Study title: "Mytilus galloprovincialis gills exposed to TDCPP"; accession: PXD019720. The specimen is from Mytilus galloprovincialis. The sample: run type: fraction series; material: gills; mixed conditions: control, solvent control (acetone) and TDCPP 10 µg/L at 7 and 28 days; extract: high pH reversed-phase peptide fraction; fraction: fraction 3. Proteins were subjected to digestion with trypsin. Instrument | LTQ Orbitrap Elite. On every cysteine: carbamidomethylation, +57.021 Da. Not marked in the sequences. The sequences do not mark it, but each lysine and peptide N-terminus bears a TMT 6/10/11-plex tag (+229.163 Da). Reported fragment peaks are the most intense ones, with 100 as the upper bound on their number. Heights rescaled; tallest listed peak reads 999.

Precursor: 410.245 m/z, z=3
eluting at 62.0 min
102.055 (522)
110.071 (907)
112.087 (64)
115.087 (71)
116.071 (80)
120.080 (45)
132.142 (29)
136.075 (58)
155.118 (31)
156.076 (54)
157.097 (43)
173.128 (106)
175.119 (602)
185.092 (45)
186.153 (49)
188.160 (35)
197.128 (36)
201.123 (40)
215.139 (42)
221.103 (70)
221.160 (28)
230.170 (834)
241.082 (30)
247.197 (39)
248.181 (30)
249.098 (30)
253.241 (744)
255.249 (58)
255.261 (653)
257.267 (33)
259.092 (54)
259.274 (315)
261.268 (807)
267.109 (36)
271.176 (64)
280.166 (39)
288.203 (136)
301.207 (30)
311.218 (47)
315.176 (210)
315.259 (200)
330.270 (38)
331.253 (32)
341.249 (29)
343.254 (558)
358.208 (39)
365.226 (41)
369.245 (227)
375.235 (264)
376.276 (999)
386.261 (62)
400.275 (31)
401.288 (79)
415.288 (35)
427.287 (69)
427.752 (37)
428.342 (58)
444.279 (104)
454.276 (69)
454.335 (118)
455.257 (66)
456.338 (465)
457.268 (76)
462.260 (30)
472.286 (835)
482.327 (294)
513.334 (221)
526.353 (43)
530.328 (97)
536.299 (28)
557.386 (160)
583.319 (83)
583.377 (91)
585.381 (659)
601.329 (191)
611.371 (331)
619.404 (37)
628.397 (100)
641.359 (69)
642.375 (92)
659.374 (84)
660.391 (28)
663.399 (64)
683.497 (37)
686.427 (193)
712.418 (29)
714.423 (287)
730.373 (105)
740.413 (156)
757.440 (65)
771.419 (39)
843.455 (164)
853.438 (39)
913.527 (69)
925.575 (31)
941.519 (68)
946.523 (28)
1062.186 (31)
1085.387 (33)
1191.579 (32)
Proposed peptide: RLEEPSLR [99%]
Bond coverage: 7 of 7 | Observed mass: 1227.713 Da
Annotation: 102.055 [imm(E)] | 112.087 [imm(R-NH3)] | 175.119 [y1] | 230.170 [tag ion] | 271.176 [y2-NH3] | 288.203 [y2] | 358.208 [y3-NH3] | 375.235 [y3] | 427.752 [b5^2+] | 454.276 [y4-H2O] | 455.257 [y4-NH3] | 462.260 [b6-H2O^2+] | 472.286 [y4] | 482.327 [b2-NH3] | 583.319 [y5-H2O] | 601.329 [y5] | 611.371 [b3-NH3] | 628.397 [b3] | 730.373 [y6] | 740.413 [b4-NH3] | 757.440 [b4] | 843.455 [y7] | 913.527 [a6] | 941.519 [b6]